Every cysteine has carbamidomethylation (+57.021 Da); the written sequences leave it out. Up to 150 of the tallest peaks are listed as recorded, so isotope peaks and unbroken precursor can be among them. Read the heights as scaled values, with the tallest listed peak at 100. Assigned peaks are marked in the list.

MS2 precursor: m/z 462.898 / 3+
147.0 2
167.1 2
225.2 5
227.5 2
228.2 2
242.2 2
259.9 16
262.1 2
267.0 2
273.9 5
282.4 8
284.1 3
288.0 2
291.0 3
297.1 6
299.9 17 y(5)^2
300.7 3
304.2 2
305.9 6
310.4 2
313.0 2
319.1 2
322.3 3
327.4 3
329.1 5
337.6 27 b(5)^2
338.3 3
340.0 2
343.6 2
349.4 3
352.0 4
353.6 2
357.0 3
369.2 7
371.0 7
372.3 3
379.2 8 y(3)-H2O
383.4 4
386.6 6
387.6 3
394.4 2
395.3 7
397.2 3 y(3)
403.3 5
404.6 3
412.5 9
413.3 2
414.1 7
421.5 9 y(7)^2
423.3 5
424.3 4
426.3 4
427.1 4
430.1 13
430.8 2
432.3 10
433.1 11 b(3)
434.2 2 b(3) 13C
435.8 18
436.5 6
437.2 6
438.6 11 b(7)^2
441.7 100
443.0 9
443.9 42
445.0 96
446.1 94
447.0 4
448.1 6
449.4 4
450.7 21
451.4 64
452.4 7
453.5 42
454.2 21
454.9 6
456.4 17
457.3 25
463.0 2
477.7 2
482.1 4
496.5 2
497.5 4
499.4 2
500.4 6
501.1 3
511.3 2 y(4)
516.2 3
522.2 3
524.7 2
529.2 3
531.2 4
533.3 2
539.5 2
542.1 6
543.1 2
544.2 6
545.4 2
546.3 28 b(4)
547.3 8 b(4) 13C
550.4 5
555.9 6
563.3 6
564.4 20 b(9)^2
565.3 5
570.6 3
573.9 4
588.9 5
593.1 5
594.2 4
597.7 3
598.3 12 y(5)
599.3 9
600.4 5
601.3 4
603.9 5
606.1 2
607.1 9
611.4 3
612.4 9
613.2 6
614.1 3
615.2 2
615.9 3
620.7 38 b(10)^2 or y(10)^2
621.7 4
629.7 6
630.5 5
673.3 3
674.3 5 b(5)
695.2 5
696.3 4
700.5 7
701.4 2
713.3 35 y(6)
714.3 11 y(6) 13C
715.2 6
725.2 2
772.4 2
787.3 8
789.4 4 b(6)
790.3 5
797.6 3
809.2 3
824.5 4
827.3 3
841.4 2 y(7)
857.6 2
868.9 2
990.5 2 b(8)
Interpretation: M[+15.9949]RELQDSNHLK
Posterior probability: 99%
Mods: oxidation on M1 | Molecular formula: C56H95N19O20S | Explained intensity: 20% | Bond coverage: 7 of 10 | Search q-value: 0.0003 | Protein: FAD/NAD(P)-binding domain-containing protein (KP509_32G036500, A0A8T2QT29) | Precursor neutral mass: 1385.672 Da | Order taken from the database: M1-E3, L10-K11

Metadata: The sample was prepared from Ceratopteris richardii. Sample conditions: run type: fraction series; material: frond extract; extract: native extract, size exclusion chromatography. Proteins were cut into peptides with trypsin. Acquisition was done on Orbitrap Fusion. MS2 resolution: low (0.5 m/z tolerance).